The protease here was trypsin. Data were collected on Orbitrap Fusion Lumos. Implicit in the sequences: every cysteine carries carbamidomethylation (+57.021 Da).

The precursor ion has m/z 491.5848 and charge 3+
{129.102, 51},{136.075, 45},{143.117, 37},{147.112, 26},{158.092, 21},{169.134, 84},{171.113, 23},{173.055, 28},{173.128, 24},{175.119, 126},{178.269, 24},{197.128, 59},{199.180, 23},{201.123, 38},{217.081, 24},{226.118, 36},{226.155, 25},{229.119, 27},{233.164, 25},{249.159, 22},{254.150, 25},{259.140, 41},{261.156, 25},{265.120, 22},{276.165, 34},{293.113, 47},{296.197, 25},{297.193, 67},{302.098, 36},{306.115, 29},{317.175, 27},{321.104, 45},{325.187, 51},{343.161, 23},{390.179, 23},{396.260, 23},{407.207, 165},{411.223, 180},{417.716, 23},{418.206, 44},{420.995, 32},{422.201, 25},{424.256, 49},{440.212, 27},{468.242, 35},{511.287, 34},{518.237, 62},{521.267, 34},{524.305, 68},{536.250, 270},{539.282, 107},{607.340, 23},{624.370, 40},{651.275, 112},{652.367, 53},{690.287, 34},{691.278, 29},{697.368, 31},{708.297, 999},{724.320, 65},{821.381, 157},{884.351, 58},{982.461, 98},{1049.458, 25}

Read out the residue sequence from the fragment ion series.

Precursor m/z = 491.5848, charge = 3+, neutral mass = 1471.733 Da.

y ladder, starting at 19.018 for water plus a proton, read from the C-terminus:
y1 175.119: +156.101 = R
y2 276.165: +101.046 = T
y3 407.207: +131.042 = M
y4 536.250: +129.043 = E
y5 651.275: +115.025 = D
y6 708.297: +57.022 = G
y7 821.381: +113.084 = L/I
Gap from the last y ion to MH+: 651.36 = an unresolved gap

We read the b series from the N-terminus, starting from a proton (1.007):
b 226.118: +225.111 = a gap (could be P + Q, in either order)
b 325.187: +99.069 = V
b 424.256: +99.069 = V
b 539.282: +115.026 = D
b 652.367: +113.085 = L/I

These steps get as far as <gap 225.111>VVDLLGDEMTR, leaving the gaps open. Leu and Ile weigh the same, so both are written L.

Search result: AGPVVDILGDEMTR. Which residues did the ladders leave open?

Gap 225.111 -> AGP (225.111)
Whole peptide: calculated 1471.734 Da, measured 1471.733.

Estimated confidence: almost certain, 99%
Fragment assignments:
* 175.119 = y1
* 276.165 = y2
* 407.207 = y3
* 536.250 = y4
* 651.275 = y5
* 708.297 = y6
* 821.381 = y7
* 226.118 = b3
* 325.187 = b4
* 424.256 = b5
* 539.282 = b6
* 652.367 = b7
* 158.092 = y1-NH3
* 259.140 = y2-NH3
* 390.179 = y3-NH3
* 518.237 = y4-H2O
* 690.287 = y6-H2O
* 521.267 = b6-H2O
* 297.193 = a4
* 396.260 = a5
* 511.287 = a6
* 624.370 = a7
* 143.117 = int(LG-CO)
* 169.134 = int(PV-CO)
* 171.113 = int(LG)
* 173.055 = int(GD)
* 197.128 = int(PV)
* 201.123 = int(DI-CO)
* 229.119 = int(DI)
* 254.150 = int(GPV)
* 296.197 = int(PVV)
* 302.098 = int(GDE)
* 411.223 = int(PVVD)
* 524.305 = int(PVVDI)